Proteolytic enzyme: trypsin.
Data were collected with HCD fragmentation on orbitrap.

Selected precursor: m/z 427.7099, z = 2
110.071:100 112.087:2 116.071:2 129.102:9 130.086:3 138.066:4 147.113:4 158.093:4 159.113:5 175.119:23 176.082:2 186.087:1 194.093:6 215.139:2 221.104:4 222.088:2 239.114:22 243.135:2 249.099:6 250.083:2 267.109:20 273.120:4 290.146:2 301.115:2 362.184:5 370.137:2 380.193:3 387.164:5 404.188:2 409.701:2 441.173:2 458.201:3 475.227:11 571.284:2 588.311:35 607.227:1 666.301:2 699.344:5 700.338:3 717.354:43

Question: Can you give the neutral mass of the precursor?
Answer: 853.405 Da; that is (m/z − 1.00728) times 2.

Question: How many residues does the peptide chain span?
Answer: The peptide is 7 residues long.

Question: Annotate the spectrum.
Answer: immonium H (110.071), y6 (717.354), y5 (588.311), y1 (175.119), a2 (239.114), b2 (267.109), y4 (475.227), b2-H2O (249.099), b3-H2O (362.184), y3-NH3 (387.164), y6-H2O (699.344), y2-NH3 (273.120), y1-NH3 (158.093), y4-NH3 (458.201), b3 (380.193), immonium R-NH3 (112.087), int(EL-CO) (215.139), y3 (404.188), y5-NH3 (571.284), int(EL) (243.135), y2 (290.146), int(AND) (301.115), int(AN) (186.087)

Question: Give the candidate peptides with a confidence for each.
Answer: HELANDR
Confidence: confident